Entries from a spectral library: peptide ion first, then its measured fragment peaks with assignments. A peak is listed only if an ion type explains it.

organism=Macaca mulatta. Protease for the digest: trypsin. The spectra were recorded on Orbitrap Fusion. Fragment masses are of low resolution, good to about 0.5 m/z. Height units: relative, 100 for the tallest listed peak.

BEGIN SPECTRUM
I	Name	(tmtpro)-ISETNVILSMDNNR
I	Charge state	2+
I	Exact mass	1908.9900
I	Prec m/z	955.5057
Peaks
403.16 | 38 y(3)
736.29 | 57 y(6)
849.39 | 87 y(7) or b(5)
946.53 | 50 prec-H2O(2+)
962.35 | 19 y(8)
1061.58 | 99 y(9) or b(7)
1174.68 | 58 b(8)
1261.84 | 20 b(9)
1276.66 | 26 y(11)
1492.68 | 100 y(13)
1493.88 | 36 y(13) 13C
1507.70 | 88 b(11)
1508.72 | 20 b(11) 13C
END SPECTRUM
ID confidence: 99%

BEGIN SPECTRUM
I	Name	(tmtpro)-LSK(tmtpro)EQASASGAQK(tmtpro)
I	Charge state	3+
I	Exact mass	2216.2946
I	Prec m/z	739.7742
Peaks
451.31 | 54 y(1)
533.88 | 37 b(4)(2+)
562.36 | 15 y(2)-NH3
579.43 | 47 y(2)
597.90 | 54 b(5)(2+)
633.43 | 56 b(6)(2+) or y(3)-NH3
650.45 | 42 y(3)
676.94 | 77 b(7)(2+)
703.41 | 44 b(8)-H2O(2+)
707.48 | 85 y(4)
712.49 | 100 b(8)(2+)
755.95 | 78 b(9)(2+)
775.59 | 26 b(10)-H2O(2+)
784.51 | 38 b(10)(2+)
794.51 | 86 y(5)
795.48 | 21 y(5) 13C
820.06 | 83 b(11)(2+)
865.52 | 28 y(6)
884.02 | 67 b(12)(2+)
900.53 | 31 y(12)(2+)
952.65 | 47 y(7)
953.57 | 14 y(7) 13C
1023.73 | 33 y(8)
1151.69 | 15 y(9)
END SPECTRUM
ID confidence: 99%